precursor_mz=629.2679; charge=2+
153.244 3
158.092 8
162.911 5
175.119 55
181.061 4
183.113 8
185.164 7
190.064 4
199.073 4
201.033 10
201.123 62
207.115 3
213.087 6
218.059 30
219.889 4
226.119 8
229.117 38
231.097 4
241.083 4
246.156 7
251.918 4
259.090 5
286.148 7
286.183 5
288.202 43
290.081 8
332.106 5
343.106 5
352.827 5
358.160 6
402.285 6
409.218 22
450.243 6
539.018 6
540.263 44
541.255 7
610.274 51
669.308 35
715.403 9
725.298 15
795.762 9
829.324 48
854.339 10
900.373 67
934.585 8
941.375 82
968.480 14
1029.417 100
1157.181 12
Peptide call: VEEAC(cam)EMYAR, probability 99%
Calculated mass: 1256.5166 Da
Precursor mass error: +3.7 ppm
Backbone bonds with an ion: 8 of 9
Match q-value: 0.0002
Measured neutral mass: 1256.521 Da
Matched peaks: {"y1-NH3": 158.092, "y1": 175.119, "a2": 201.123, "b2": 229.117, "internal EE-CO": 231.097, "internal EE-H2O": 241.083, "y2": 246.156, "internal EE": 259.090, "internal C(cam)E": 290.081, "b3": 358.160, "y3": 409.218, "y4": 540.263, "y5": 669.308, "y6": 829.324, "y7": 900.373, "y8": 1029.417}

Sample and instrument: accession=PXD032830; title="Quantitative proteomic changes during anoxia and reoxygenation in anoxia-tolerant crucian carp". Digestion protease: trypsin. MS used: Q Exactive.